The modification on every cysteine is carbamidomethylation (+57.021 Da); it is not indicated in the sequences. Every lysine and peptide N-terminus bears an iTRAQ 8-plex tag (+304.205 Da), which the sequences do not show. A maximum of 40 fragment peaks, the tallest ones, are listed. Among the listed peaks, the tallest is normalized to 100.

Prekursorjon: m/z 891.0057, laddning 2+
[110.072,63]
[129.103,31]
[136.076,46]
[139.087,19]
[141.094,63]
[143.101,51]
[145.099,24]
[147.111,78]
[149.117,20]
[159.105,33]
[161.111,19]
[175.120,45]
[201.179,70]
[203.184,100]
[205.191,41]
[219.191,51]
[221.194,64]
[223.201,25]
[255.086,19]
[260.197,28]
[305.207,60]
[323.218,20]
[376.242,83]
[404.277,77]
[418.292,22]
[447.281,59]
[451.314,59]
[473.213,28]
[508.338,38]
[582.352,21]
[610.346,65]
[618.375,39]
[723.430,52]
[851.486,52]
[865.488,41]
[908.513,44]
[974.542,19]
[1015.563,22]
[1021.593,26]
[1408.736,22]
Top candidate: VVDALGN[Deamidated]AIDGK - 0.50
Precursor neutral mass: 1779.997 Da
Peaks accounted for: 451.314 is y1, 508.338 is y2, 404.277 is b1, 618.375 is b3, 974.542 is b7

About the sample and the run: Species sampled: Sus scrofa domesticus. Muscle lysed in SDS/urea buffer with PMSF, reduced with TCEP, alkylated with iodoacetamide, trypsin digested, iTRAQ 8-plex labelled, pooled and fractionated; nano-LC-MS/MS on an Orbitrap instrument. Conditions of this sample: run type: fraction series; strain: Duroc x Landrace x Large White crossbred; material: longissimus dorsi skeletal muscle; multiplexed diets: control (1.31% lysine), lysine deficiency (0.83% lysine), lysine rescue, pooled reference; fraction: 10. Enzymatic digestion was performed using trypsin. Tandem mass spectra were obtained on Orbitrap Fusion by means of HCD fragmentation.